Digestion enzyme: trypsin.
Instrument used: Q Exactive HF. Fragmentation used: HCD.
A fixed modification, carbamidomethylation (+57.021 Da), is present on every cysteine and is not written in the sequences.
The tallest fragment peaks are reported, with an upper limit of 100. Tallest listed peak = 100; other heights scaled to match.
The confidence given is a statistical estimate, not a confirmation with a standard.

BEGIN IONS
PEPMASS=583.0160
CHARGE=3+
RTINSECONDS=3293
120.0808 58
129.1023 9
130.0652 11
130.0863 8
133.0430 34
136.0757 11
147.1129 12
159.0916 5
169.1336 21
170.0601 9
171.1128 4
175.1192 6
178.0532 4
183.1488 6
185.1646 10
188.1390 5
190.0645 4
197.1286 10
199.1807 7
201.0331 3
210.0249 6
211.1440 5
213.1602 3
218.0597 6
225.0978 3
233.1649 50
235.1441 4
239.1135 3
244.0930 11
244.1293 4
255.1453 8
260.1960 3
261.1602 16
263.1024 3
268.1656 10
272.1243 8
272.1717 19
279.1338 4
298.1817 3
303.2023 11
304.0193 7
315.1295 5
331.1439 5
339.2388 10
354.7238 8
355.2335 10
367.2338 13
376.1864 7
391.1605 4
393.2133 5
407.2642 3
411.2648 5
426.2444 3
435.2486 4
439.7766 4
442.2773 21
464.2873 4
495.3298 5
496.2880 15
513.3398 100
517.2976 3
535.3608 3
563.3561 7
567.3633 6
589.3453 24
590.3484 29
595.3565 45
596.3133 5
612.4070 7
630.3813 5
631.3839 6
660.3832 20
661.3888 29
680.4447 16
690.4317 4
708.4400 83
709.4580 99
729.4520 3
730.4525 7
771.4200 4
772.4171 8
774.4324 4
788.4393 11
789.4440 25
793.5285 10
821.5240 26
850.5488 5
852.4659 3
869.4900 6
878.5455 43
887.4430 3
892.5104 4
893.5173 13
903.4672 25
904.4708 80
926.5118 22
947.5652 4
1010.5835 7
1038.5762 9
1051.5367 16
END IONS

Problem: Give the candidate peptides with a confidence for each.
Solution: RPLEVLLGCPVPLGVK
Confidence: firm

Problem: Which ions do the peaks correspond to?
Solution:
129.1023  y_1-H2O
130.0863  y_1-NH3
133.0430  Imm-C(cam)
147.1129  y_1
175.1192  b_3-H2O++
268.1656  internal-PLG
298.1817  b_5++
303.2023  y_3
331.1439  internal-LGC
354.7238  b_6++
355.2335  y_7++
367.2338  internal-VPLG
407.2642  internal-PVPL
411.2648  b_7++
435.2486  y_8++
439.7766  b_8++
464.2873  internal-PVPLG
496.2880  b_4
513.3398  y_5
563.3561  internal-PVPLGV
567.3633  a_5
595.3565  b_5
612.4070  y_6
680.4447  a_6
690.4317  b_6-H2O
708.4400  b_6
709.4580  y_7
793.5285  a_7
821.5240  b_7
850.5488  a_8
852.4659  y_8-NH3
869.4900  y_8
878.5455  b_8
926.5118  y_9
1010.5835  a_9
1038.5762  b_9
Probably mixed in: LFDQAFGLPR (2+, m/z 582.31): b_2 261.1602, y_2 272.1717, b_3 376.1864, y_4 442.2773, y_5 589.3453, y_6 660.3832, y_7 788.4393, y_8 903.4672